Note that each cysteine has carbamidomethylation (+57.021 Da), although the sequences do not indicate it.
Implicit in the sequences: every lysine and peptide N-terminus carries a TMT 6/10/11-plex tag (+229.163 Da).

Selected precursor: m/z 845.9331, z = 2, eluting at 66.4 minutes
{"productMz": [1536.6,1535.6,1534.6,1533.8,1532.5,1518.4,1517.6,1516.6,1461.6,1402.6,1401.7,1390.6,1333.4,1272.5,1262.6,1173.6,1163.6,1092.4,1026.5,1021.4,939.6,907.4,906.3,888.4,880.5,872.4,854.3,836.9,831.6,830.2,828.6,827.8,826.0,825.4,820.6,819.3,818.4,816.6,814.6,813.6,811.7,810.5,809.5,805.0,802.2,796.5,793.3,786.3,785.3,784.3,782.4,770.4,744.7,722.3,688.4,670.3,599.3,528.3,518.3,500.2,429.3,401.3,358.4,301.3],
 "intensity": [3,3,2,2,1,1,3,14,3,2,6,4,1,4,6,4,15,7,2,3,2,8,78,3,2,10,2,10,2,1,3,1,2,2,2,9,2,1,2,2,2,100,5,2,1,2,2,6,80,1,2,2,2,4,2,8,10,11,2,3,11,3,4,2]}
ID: AGAVAADSPGFVEDR
How sure: 99%
Alternatives: nothing close
Intensity explained: 65%
Protein match: Complex I assembly factor TIMMDC1, mitochondrial (Timmdc1, Q8BUY5)
Protein positions: 25-39
Species: Mus musculus
Precursor neutral mass: 1689.852 Da
Specificity: one end was not made by the enzyme
Ions assigned:
y6	722.3
y7	819.3
y8	906.3
y9	1021.4
y10	1092.4
y11	1163.6
y12	1262.6
y14	1390.6
b1	301.3
b3	429.3
b4	528.3
b5	599.3
b6	670.3
b7	785.3
b8	872.4
b10	1026.5
b11	1173.6
b12	1272.5
b13	1401.7
b14	1516.6
y8-H2O	888.4
precursor-H2O(2+)	836.9
b7 isotope	786.3
y8 isotope	907.4
b13 isotope	1402.6
b14 isotope	1517.6

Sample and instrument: Origin (species): Mus musculus. The peptides result from digestion with trypsin. Fragmentation used: CID. Fragment tolerance: 0.5 m/z.